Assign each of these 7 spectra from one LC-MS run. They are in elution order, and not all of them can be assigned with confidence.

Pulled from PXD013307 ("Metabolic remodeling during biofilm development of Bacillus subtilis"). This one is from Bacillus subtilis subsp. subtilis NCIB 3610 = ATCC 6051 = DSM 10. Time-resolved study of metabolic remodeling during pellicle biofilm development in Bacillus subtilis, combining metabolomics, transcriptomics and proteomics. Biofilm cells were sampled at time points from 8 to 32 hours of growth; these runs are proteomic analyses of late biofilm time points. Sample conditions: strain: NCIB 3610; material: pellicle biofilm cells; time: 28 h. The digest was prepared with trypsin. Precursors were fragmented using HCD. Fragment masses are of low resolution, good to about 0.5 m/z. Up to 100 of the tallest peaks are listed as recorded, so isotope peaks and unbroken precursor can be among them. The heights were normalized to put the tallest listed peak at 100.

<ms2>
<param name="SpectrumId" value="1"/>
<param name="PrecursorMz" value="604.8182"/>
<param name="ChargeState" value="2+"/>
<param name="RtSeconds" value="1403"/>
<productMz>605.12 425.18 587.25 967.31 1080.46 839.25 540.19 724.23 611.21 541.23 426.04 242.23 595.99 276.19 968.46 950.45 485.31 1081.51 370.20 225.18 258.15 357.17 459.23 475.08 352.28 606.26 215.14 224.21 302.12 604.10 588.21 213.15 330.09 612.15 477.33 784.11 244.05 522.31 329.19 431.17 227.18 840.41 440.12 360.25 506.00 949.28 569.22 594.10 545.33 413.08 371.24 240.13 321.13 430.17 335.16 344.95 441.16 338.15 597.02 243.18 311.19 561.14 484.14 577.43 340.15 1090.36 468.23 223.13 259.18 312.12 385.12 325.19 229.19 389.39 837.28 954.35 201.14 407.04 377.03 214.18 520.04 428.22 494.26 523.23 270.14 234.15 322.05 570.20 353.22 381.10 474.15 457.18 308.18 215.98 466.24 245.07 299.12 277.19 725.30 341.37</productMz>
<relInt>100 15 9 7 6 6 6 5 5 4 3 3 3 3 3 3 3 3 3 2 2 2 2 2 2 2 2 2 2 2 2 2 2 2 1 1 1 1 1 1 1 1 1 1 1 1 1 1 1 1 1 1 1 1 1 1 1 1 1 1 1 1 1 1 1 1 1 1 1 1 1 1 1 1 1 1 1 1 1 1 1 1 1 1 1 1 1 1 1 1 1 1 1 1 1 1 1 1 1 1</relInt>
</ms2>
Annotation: 338.15 y2; 425.18 y3; 540.19 y4; 611.21 y5; 724.23 y6; 839.25 y7; 967.31 y8; 1080.46 y9; 242.23 b2; 370.20 b3; 485.31 b4; 321.13 y2-NH3; 224.21 b2-H2O; 225.18 b2-NH3; 352.28 b3-H2O; 468.23 b4-NH3; 457.18 a4; 595.99 precursor-H2O++; 426.04 y3 isotope; 612.15 y5 isotope; 725.30 y6 isotope; 840.41 y7 isotope; 968.46 y8 isotope; 1081.51 y9 isotope
Call: KLQDLAN[+0.9840]SYR (confidence 0.99)

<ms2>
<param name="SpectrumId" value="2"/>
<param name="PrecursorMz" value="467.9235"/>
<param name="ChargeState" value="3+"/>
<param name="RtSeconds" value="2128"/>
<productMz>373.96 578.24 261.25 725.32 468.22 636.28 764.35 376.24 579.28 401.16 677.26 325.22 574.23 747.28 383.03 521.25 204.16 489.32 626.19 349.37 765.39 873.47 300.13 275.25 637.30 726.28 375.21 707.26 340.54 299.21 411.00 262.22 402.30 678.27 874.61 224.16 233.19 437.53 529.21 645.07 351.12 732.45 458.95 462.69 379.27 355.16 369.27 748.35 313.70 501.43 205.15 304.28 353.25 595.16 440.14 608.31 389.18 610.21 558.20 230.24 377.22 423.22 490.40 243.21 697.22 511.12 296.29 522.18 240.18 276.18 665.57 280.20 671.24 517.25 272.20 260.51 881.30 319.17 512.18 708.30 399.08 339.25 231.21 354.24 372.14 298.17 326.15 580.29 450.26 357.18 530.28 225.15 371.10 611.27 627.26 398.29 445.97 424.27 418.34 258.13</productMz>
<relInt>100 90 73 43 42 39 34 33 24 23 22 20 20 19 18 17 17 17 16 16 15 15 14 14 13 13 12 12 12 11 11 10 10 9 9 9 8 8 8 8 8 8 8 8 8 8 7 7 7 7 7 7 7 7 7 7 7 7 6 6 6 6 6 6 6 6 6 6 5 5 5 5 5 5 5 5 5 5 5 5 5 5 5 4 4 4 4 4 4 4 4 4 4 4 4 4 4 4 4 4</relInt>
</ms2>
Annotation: 204.16 y2; 261.25 y3; 373.96 y4; 521.25 y5; 578.24 y6; 677.26 y7; 873.47 y9; 437.53 y9++; 300.13 b3; 401.16 b4; 529.21 b5; 626.19 b6; 725.32 b7; 383.03 b4-H2O; 707.26 b7-H2O; 522.18 y5 isotope; 579.28 y6 isotope; 627.26 b6 isotope; 678.27 y7 isotope; 708.30 b7-H2O isotope; 726.28 b7 isotope; 874.61 y9 isotope
Call: AN[-17.0265]MTKPVVGFIGGK (confidence 0.70); another sequence or form (confidence 0.30)

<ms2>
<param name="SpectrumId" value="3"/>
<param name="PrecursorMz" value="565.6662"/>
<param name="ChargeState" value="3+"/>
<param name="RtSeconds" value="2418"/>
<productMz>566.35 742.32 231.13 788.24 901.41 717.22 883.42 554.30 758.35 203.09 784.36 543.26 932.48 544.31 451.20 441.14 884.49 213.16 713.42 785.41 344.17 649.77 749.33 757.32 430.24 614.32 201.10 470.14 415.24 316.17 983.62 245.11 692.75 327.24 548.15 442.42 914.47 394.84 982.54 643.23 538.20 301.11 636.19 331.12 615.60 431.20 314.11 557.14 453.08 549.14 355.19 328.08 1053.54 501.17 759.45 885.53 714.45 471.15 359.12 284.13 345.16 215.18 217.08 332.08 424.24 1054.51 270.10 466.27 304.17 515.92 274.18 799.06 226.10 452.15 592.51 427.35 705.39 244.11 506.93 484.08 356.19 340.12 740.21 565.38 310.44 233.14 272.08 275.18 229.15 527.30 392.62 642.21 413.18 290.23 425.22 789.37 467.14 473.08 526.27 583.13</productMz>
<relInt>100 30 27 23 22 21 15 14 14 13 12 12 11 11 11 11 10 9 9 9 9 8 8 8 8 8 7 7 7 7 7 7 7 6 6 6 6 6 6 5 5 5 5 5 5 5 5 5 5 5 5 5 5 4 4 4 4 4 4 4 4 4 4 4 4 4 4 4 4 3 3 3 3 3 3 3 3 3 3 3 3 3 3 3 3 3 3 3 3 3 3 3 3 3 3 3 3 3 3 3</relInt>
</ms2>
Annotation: none made
Call: no reliable match

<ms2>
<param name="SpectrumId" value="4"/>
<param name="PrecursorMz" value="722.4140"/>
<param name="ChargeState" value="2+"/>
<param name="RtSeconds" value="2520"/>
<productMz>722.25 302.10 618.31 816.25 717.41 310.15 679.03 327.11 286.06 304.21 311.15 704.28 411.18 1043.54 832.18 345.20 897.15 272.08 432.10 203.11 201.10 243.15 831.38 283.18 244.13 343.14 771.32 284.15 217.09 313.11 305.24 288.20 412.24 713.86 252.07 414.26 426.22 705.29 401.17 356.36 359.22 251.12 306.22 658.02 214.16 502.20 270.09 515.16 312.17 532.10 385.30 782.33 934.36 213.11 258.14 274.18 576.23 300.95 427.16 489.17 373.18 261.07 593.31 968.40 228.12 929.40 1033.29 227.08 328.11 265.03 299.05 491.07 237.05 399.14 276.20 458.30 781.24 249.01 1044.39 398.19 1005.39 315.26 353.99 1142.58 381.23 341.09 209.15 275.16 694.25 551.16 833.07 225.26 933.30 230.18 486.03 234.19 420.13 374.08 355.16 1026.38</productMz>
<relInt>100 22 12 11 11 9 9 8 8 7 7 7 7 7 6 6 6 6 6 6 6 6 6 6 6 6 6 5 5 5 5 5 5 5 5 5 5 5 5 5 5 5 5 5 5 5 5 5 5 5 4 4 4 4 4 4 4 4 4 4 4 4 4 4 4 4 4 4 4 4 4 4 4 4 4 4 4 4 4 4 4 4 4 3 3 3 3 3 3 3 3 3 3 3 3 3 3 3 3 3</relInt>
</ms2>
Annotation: 345.20 y2; 432.10 y3; 618.31 y4; 717.41 y5; 1043.54 y8; 1142.58 y9; 679.03 y11++; 203.11 b2; 302.10 b3; 401.17 b4; 515.16 b5; 327.11 y2-H2O; 414.26 y3-H2O; 274.18 a3; 373.18 a4; 1044.39 y8 isotope
Call: SDVVNIVVWSK[+70.0419]K (confidence 0.65); SDVVNIVVWSKK[+70.0419] (confidence 0.25); another sequence or form (confidence 0.10)
Same sequence; the site is what is uncertain.

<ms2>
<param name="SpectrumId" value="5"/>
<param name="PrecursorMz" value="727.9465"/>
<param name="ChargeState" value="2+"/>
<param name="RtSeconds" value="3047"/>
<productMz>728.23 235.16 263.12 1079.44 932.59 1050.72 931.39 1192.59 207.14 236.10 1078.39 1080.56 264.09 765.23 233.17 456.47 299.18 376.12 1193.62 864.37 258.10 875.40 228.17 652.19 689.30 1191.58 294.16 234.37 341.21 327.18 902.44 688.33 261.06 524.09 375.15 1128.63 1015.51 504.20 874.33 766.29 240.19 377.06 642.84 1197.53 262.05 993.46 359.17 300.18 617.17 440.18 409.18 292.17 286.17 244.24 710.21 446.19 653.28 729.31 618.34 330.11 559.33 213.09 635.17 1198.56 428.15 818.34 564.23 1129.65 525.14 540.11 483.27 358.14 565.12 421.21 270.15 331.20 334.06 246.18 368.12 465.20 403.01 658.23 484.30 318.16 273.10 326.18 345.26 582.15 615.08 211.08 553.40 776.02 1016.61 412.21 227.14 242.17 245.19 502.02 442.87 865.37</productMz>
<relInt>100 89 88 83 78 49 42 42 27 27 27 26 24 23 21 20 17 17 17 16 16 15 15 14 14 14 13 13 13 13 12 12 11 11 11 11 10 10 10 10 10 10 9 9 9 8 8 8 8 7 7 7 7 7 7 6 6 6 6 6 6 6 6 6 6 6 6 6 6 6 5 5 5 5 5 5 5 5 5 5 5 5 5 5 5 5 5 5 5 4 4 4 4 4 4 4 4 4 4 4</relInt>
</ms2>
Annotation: 345.26 y2; 446.19 y3; 559.33 y4; 902.44 y7; 1015.51 y8; 1128.63 y9; 642.84 y11++; 228.17 b3; 327.18 b4; 440.18 b5; 553.40 b6; 299.18 a4; 412.21 a5; 1016.61 y8 isotope; 1129.65 y9 isotope
Call: AVGVLIEDVLTK[+70.0419]K (confidence 0.30); AVGVLIEDVLTKK[+70.0419] (confidence 0.05); another sequence or form (confidence 0.65)
Same sequence; the site is what is uncertain.

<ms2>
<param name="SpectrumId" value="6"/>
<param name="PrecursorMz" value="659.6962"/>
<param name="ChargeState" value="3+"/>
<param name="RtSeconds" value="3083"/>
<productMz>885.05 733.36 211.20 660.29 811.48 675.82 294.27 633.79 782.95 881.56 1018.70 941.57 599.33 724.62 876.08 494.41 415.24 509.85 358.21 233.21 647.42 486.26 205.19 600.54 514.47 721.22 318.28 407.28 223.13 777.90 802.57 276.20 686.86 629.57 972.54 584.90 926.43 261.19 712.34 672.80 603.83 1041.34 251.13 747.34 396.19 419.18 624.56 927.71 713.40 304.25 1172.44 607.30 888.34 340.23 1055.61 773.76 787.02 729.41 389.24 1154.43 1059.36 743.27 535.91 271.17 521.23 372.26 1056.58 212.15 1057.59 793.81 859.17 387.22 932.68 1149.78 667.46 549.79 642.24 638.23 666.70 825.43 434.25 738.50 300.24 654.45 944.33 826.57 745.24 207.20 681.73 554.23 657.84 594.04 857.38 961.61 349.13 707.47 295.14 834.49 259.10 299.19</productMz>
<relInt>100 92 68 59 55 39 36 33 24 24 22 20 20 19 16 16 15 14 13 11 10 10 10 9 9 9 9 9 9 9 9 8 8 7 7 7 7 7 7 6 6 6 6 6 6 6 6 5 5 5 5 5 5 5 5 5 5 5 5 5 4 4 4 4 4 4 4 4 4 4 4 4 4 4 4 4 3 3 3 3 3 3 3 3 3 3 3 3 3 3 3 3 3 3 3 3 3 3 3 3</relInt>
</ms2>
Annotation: none made
Call: no reliable match

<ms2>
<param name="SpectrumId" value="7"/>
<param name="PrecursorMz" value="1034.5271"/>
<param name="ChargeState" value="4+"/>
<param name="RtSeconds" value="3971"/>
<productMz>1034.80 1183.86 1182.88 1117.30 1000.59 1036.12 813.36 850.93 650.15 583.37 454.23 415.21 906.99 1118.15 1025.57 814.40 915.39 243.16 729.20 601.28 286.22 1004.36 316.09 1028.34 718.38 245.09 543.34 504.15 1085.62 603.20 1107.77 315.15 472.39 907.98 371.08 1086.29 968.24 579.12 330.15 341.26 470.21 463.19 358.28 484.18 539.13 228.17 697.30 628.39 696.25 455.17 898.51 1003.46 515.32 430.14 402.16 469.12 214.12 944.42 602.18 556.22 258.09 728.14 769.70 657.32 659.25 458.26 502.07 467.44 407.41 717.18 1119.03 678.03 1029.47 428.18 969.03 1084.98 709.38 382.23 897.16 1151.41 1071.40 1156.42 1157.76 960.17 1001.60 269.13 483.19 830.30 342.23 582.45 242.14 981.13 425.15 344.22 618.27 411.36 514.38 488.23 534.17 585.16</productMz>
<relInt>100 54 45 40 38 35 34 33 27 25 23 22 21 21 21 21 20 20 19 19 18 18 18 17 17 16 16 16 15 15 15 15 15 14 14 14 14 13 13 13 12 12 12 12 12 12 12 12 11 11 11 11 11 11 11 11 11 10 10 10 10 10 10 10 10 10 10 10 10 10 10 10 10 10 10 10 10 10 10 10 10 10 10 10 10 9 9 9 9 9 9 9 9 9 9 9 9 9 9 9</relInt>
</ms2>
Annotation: 504.15 y5; 603.20 y6; 813.36 y8; 718.38 y14++; 906.99 y17++; 1117.30 y20++; 1182.88 y21++; 286.22 b3; 415.21 b4; 502.07 b5; 601.28 b6; 729.20 b7; 915.39 b9; 1028.34 b10; 1085.62 b11; 1156.42 b12; 484.18 b5-H2O; 258.09 a3; 814.40 y8 isotope; 1029.47 b10 isotope
Call: TALESVQGEIGAASLDEVMYAWLYTHPAGIM[+15.9949]PIVGSGKR picked at isotope +1 (confidence 0.98)